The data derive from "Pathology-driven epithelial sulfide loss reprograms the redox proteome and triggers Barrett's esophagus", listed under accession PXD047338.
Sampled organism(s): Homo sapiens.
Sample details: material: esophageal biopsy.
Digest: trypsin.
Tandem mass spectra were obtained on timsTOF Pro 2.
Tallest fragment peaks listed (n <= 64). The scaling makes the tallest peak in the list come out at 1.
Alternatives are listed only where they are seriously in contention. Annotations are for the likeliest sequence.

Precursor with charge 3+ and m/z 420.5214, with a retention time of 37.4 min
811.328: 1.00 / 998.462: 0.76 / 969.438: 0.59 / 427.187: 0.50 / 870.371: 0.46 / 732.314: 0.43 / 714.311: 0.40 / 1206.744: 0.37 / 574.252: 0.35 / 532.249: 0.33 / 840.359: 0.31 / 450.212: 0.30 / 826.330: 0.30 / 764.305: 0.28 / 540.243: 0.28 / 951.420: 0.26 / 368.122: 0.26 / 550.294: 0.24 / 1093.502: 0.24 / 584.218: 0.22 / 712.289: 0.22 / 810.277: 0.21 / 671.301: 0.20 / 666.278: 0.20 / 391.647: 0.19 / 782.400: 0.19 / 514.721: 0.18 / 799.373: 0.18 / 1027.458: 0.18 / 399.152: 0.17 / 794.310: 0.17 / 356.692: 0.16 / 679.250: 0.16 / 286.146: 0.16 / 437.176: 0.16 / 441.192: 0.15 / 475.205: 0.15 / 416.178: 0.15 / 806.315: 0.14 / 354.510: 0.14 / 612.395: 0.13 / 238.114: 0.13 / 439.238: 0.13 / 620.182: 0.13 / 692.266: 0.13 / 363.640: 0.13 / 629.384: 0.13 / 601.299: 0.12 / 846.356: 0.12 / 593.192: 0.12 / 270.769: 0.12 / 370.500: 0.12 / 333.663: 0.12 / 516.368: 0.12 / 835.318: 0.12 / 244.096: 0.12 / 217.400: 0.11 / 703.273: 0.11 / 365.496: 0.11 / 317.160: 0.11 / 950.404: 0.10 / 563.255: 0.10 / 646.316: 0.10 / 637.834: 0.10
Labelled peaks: y9-H2O at 998.462 | y3 at 427.187 | y6 at 732.314 | y6-H2O at 714.311 | y4 at 574.252 | y7 at 846.356 | b2 at 244.096
Shortlist: {"DQVANSAFVER + an aluminium ion in place of three protons (+23.958 Da) (site open)": "fairly confident, 90%"}
Observed mass: 1258.542 Da